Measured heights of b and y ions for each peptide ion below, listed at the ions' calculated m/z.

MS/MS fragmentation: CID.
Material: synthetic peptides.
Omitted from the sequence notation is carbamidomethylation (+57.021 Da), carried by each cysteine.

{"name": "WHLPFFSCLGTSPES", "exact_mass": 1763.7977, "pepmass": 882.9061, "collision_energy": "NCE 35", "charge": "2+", "mz_values": [1530.720, 1441.667, 1433.667, 1346.635, 1328.583, 1245.587, 1231.530, 1188.566, 1084.462, 1075.482, 937.393, 915.451, 850.361, 830.385, 828.419, 789.867, 717.337, 690.330, 681.351, 623.297, 577.246, 538.245, 534.282, 520.225, 458.229, 437.230, 419.177, 332.145, 324.146], "intensity_values": [1, 13, 14, 12, 13, 9, 3, 36, 7, 16, 7, 7, 66, 39, 100, 23, 9, 3, 13, 2, 1, 2, 1, 4, 3, 25, 10, 24, 17], "ion": ["b13", "y13", "b12", "b11", "y12", "b10", "y11", "b9", "y10", "b8", "y9", "b7", "y8", "b14^2", "b6", "y14^2", "b12^2", "y7", "b5", "b10^2", "y6", "b8^2", "b4", "y5", "b7^2", "b3", "y4", "y3", "b2"]}

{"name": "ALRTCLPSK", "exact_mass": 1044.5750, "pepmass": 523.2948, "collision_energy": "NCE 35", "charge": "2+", "mz_values": [974.545, 899.477, 861.461, 812.445, 715.392, 705.360, 604.312, 602.308, 487.776, 450.242, 444.282, 442.277, 431.234, 406.726, 358.200, 353.184, 341.230, 331.198, 301.658, 234.145, 222.644, 185.128, 147.113], "intensity_values": [1, 25, 2, 2, 100, 7, 2, 10, 2, 2, 5, 1, 2, 5, 5, 2, 5, 45, 1, 6, 1, 3, 1], "ion": ["y8", "b8", "y7", "b7", "b6", "y6", "y5", "b5", "y8^2", "b8^2", "y4", "b4", "y7^2", "b7^2", "b6^2", "y6^2", "b3", "y3", "b5^2", "y2", "y4^2", "b2", "y1"]}

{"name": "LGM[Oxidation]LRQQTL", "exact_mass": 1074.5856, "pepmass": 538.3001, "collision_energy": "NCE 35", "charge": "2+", "mz_values": [962.509, 944.498, 905.487, 843.451, 758.452, 715.392, 645.368, 587.333, 489.267, 481.758, 472.753, 453.247, 431.232, 422.229, 379.730, 361.208, 358.200, 323.188, 318.148, 294.170, 233.150, 171.113], "intensity_values": [3, 4, 2, 43, 14, 14, 17, 20, 10, 13, 100, 15, 6, 12, 1, 3, 2, 1, 10, 1, 22, 1], "ion": ["y8", "b8", "y7", "b7", "y6", "b6", "y5", "b5", "y4", "y8^2", "b8^2", "y7^2", "b4", "b7^2", "y6^2", "y3", "b6^2", "y5^2", "b3", "b5^2", "y2", "b2"]}